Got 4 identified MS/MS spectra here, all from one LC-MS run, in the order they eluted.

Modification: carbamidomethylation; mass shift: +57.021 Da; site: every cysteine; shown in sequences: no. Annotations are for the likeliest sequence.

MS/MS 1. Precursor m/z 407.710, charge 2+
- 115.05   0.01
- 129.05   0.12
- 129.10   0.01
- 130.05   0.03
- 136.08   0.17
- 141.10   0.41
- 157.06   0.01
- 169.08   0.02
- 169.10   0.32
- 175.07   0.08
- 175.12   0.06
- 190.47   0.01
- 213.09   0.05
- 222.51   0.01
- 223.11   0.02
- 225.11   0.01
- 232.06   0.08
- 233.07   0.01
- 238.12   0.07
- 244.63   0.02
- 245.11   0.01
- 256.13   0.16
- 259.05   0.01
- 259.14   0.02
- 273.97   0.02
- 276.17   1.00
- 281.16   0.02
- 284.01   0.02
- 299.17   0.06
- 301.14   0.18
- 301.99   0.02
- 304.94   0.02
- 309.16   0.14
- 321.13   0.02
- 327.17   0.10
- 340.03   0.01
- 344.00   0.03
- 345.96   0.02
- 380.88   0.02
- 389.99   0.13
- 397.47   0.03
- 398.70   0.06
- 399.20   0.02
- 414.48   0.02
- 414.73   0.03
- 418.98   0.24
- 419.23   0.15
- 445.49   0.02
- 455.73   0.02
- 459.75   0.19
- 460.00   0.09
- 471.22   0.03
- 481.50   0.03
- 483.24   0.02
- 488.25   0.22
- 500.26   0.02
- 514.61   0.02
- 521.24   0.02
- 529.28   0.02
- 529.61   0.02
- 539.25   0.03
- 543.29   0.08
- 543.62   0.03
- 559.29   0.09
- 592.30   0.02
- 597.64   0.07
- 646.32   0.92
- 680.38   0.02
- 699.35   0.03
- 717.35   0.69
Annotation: 175.12: y1 | 276.17: y2 | 488.25: y4 | 244.63: y4^2 | 559.29: y5 | 646.32: y6 | 717.35: y7 | 169.10: b2 | 256.13: b3 | 327.17: b4 | 539.25: b6 | 259.14: y2-17 | 471.22: y4-17 | 699.35: y7-18 | 238.12: b3-18 | 309.16: b4-18 | 521.24: b6-18 | 141.10: a2 | 299.17: a4 | 398.70: precursor-18^2 | 213.09: int. PD
Candidate sequences:
1. PASAPDTR [0.90]

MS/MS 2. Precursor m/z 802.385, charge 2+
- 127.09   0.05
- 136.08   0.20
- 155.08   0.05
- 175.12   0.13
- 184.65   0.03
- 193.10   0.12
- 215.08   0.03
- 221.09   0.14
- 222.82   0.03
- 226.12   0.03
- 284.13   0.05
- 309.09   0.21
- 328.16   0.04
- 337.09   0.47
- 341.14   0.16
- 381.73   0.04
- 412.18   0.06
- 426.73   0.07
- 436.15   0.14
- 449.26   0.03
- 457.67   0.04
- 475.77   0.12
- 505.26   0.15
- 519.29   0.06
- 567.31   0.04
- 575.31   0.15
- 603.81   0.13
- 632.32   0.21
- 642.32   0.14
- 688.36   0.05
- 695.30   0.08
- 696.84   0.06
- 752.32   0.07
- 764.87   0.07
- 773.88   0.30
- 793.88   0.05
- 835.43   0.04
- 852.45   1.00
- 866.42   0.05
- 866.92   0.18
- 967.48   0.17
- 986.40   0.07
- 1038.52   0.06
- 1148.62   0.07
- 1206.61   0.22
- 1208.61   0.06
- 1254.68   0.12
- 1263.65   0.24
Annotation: 175.12: y1 | 505.26: y4 | 642.32: y5 | 852.45: y7 | 967.48: y8 | 1038.52: y9 | 1206.61: y11 | 603.81: y11^2 | 1263.65: y12 | 632.32: y12^2 | 696.84: y13^2 | 773.88: y15^2 | 155.08: b2 | 341.14: b4 | 752.32: b9 | 835.43: y7-17 | 764.87: y15-18^2 | 127.09: a2 | 793.88: precursor-17^2 | 226.12: int. GPA | 284.13: int. PGE
Candidate sequences:
1. GPGEGPAADPLHQAMR [0.99]

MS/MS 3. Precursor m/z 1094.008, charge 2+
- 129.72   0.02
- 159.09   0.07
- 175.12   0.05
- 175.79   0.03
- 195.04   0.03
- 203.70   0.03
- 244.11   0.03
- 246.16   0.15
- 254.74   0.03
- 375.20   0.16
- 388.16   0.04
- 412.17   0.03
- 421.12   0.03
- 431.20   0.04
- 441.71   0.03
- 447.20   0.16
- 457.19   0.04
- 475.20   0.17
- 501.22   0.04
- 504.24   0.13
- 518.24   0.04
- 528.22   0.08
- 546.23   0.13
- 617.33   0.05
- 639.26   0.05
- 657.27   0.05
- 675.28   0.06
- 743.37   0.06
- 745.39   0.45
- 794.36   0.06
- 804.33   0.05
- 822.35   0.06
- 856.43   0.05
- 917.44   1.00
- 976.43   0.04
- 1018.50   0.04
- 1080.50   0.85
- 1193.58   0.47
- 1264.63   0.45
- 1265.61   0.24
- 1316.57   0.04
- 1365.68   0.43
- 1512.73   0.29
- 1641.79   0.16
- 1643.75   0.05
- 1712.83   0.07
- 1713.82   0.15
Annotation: 175.12: y1 | 246.16: y2 | 375.20: y3 | 504.24: y4 | 617.33: y5 | 745.39: y7 | 917.44: y9 | 1080.50: y10 | 1193.58: y11 | 1264.63: y12 | 1365.68: y13 | 1512.73: y14 | 1641.79: y15 | 1712.83: y16 | 475.20: b5 | 546.23: b6 | 675.28: b7 | 822.35: b8 | 457.19: b5-18 | 528.22: b6-18 | 657.27: b7-18 | 804.33: b8-18 | 976.43: b10-18 | 518.24: a6 | 244.11: int. GW | 388.16: int. SGGW | 159.09: imm W
Candidate sequences:
1. SSGGWAEFTALYGDGALEEAR [0.99]

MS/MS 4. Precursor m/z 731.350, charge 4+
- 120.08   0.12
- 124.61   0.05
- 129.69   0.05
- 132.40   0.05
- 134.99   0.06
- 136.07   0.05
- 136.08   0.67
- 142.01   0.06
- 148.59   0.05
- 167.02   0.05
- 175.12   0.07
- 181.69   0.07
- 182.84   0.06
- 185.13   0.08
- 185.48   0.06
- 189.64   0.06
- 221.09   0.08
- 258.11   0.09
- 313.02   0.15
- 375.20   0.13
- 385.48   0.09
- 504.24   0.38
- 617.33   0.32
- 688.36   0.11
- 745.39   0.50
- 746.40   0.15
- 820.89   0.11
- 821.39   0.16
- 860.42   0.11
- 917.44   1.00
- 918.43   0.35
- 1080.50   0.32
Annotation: 175.12: y1 | 375.20: y3 | 504.24: y4 | 617.33: y5 | 688.36: y6 | 745.39: y7 | 860.42: y8 | 917.44: y9 | 1080.50: y10 | 821.39: y15^2 | 185.13: b2 | 820.89: b15-18^2 | 221.09: int. YG | 120.08: imm F | 136.08: imm Y
Candidate sequences:
1. LADWIHSSGGWAEFTALYGDGALEEAR [0.90]

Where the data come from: Sample from Homo sapiens. The spectra were recorded with HCD fragmentation.